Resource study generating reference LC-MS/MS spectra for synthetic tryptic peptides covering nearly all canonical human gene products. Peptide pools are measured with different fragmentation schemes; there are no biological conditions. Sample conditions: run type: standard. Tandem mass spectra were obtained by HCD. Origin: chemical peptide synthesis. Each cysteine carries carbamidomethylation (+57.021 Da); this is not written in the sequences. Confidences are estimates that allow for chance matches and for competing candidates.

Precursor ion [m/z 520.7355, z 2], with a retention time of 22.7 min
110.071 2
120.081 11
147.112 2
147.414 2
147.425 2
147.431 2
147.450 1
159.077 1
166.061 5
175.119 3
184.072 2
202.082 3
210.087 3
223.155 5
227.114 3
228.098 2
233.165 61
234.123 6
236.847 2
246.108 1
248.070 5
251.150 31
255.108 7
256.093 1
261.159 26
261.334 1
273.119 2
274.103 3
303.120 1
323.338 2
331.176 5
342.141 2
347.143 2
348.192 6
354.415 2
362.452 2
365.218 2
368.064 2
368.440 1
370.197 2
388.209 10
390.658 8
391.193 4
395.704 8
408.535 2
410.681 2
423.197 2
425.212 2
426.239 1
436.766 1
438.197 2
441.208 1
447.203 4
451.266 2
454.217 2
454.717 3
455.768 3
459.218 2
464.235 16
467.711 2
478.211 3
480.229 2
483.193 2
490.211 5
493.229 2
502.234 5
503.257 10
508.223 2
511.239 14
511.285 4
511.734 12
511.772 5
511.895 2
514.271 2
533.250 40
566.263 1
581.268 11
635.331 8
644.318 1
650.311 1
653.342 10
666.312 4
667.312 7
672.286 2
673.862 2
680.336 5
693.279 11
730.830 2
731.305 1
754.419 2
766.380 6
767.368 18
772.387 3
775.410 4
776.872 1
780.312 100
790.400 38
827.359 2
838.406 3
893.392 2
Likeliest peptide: FISCPTCR (0.95)
Chemical formula: C43H69N13O13S2 | Theoretical neutral mass: 1039.4579 Da | Backbone bonds with an ion: 5 of 7 | Precursor neutral mass: 1039.456 Da
Assigned peaks: immonium F (120.081) | y1 (175.119) | a2 (233.165) | internal SC (248.070) | b2 (261.159) | y5++ (347.143) | b3 (348.192) | y6++ (390.658) | y7-H2O++ (438.197) | y7++ (447.203) | a4 (480.229) | b4-H2O (490.211) | b4 (508.223) | p-H2O++ (511.734) | y4 (533.250) | y5 (693.279) | y6 (780.312) | y7 (893.392)